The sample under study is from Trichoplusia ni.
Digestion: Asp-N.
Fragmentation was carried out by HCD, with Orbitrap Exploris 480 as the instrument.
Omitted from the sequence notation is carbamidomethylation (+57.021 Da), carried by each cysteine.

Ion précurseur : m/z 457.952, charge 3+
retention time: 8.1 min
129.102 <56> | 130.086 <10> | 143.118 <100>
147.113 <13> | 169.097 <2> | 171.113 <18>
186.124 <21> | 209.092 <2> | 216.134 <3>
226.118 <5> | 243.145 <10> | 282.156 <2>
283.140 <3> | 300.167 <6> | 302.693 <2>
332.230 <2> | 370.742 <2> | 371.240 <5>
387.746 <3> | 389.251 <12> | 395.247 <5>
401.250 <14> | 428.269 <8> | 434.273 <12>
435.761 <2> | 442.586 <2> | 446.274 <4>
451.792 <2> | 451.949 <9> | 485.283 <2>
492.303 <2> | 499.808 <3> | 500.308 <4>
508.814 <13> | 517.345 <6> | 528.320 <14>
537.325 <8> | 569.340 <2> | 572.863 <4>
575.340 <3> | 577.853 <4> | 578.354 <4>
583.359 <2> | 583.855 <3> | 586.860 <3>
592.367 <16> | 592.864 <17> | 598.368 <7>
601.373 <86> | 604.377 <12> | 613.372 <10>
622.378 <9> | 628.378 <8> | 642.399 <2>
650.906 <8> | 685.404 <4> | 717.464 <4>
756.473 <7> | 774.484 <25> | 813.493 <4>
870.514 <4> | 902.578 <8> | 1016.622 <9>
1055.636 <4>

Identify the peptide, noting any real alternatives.
AVGKNKGLSKGGKK
How sure: very strong

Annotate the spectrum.
129.10,y1-H2O
130.09,y1-NH3
143.12,a2
147.11,y1
171.11,b2
186.12,internal GK
216.13,internal SK
243.15,internal KN
300.17,internal GKN
302.69,y6++
332.23,y3
371.24,y4-H2O
387.75,y8++
389.25,y4
401.25,y12+++
434.27,y13+++
451.79,y9++
451.95,prec-H2O+++
492.30,b10++
499.81,y10-H2O++
508.81,y10++
517.35,y5
572.86,y11++
592.37,y12-H2O++
592.86,y12-NH3++
598.37,b6
601.37,y12++
604.38,y6
613.37,b13++
642.40,y13-NH3++
650.91,y13++
717.46,y7
756.47,y8-H2O
774.48,y8
902.58,y9
1016.62,y10